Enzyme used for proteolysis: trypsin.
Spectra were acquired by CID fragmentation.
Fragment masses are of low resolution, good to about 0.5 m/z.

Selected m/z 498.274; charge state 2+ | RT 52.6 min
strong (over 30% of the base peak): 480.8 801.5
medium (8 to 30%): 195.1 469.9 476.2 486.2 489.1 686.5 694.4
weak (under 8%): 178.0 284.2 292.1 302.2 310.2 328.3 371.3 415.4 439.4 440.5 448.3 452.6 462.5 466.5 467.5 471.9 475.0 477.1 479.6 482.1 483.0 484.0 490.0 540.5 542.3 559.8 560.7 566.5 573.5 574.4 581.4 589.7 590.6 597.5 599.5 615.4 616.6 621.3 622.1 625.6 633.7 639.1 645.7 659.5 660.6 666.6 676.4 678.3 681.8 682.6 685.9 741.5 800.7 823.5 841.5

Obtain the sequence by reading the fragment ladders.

The precursor at m/z 498.274 with charge 2+ has a neutral mass of 994.533 Da.

y series, read from the C-terminus, beginning at water plus a proton (19.018):
y2 302.2: +283.2 = a mass that would fit P + W
y3 415.4: +113.2 = L/I
y4 486.2: +70.8 = A
y5 599.5: +113.3 = L/I
y6 686.5: +87.0 = S
y7 801.5: +115.0 = D
How far from the last y ion to MH+? 194.0 = a mass that would fit G + H, or P + P

b-ion series, N-terminus onward, starting at 1.007 (a proton):
b2 195.1: +194.1 = a mass that would fit G + H, or P + P
b3 310.2: +115.1 = D
b? 581.4: +271.2 = a mass that would fit D + R
b? 694.4: +113.0 = L/I
b? 841.5: +147.1 = F
From the end of the b ladder to the whole peptide (MH+, less water): 136.0 = a stretch that the mass alone does not identify

These steps get as far as [194.1]DSLALF[136.0], leaving the gaps open. Leu and Ile weigh the same, so both are written L.

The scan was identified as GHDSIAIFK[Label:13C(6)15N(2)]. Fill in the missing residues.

Gap 194.1 -> GH (194.080)
Gap 136.0 -> K[Label:13C(6)15N(2)] (136.109)
Calculated mass 994.533 Da; observed 994.533 Da.

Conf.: almost certain
Annotation: 195.1 [b2], 284.2 [y2-H2O], 292.1 [b3-H2O], 302.2 [y2], 310.2 [b3], 415.4 [y3], 469.9 [y8 2+], 486.2 [y4], 489.1 [precursor-H2O 2+], 581.4 [b6], 599.5 [y5], 676.4 [b7-H2O], 686.5 [y6], 694.4 [b7], 801.5 [y7], 823.5 [b8-H2O], 841.5 [b8]